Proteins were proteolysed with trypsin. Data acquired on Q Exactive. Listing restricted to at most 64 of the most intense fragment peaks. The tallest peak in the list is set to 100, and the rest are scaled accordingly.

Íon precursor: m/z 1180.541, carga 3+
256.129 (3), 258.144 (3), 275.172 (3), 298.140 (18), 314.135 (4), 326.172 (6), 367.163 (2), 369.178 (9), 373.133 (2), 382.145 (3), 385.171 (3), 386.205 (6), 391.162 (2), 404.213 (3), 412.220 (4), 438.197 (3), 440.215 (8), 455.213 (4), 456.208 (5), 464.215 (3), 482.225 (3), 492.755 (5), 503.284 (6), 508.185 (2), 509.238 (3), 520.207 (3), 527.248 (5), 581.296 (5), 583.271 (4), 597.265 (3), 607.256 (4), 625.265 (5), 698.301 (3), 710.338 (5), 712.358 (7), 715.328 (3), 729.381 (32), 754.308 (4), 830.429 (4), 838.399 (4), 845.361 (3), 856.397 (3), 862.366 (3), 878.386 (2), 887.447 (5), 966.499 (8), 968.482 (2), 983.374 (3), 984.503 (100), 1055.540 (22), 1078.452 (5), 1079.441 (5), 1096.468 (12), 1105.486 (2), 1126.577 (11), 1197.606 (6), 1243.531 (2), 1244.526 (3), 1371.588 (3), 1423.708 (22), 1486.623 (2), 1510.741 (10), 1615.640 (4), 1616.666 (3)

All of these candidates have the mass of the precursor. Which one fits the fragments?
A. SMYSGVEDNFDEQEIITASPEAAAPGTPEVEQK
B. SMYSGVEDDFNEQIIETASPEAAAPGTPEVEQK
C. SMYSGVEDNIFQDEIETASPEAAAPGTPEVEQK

C

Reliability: almost certain, 99%
Ions assigned:
256.129 internal ASP
258.144 y2-NH3
275.172 y2
298.140 internal PEA
314.135 internal SPE
326.172 internal PEV
369.178 internal PEAA
373.133 internal QDE
382.145 b3
385.171 internal ASPE
386.205 y3-H2O
391.162 internal FQD
404.213 y3
440.215 internal PEAAA
455.213 internal PEVE
482.225 internal PGTPE
492.755 y9 2+
503.284 y4
508.185 b5-H2O
520.207 internal FQDE
581.296 internal PGTPEV
583.271 internal PEVEQ
607.256 b6-H2O
625.265 b6
712.358 y14 2+
729.381 y6
754.308 b7
830.429 y7
887.447 y8
966.499 y9-H2O
983.374 b9
984.503 y9
1055.540 y10
1078.452 b10-H2O
1079.441 b10-NH3
1096.468 b10
1126.577 y11
1197.606 y12
1243.531 b11
1244.526 b11 M+1
1371.588 b12
1423.708 y14
1486.623 b13
1510.741 y15
1615.640 b14